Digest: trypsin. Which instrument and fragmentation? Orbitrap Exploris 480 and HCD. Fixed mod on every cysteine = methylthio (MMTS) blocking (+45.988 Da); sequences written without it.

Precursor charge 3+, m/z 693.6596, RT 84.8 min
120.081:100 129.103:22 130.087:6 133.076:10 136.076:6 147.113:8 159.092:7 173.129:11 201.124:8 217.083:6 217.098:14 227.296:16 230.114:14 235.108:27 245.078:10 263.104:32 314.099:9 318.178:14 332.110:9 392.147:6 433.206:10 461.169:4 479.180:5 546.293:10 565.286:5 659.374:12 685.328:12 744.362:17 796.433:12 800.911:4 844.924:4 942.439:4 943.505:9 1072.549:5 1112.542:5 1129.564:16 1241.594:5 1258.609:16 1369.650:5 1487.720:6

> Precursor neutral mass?
Subtract 1.00728 from the m/z and multiply the result by 3: 2077.957 Da.

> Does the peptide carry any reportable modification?
Negative.

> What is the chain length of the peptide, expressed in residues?
Residue count: 18.

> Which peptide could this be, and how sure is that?
FDESLTQEGEFHLLDGNK - 99%

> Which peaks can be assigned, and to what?
120.08 imm. F
263.10 b2
235.11 a2
129.10 y1-H2O
744.36 y13++
1129.56 y10
1258.61 y11
230.11 internal TQ
318.18 y3
659.37 y6
796.43 y7
685.33 y12-NH3++
173.13 internal SL-CO
245.08 internal DE
546.29 y5
433.21 y4
314.10 internal DES-H2O
943.51 y8
332.11 internal DES
147.11 y1
201.12 internal SL
130.09 y1-NH3
1487.72 y13
217.08 internal ES
392.15 b3
1369.65 y12-NH3
1241.59 y11-NH3
565.29 y10++
1072.55 y9
479.18 b4
1112.54 y10-NH3
800.91 y14++
461.17 b4-H2O

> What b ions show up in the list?
b2, b3 and b4.

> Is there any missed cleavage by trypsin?
The peptide contains none.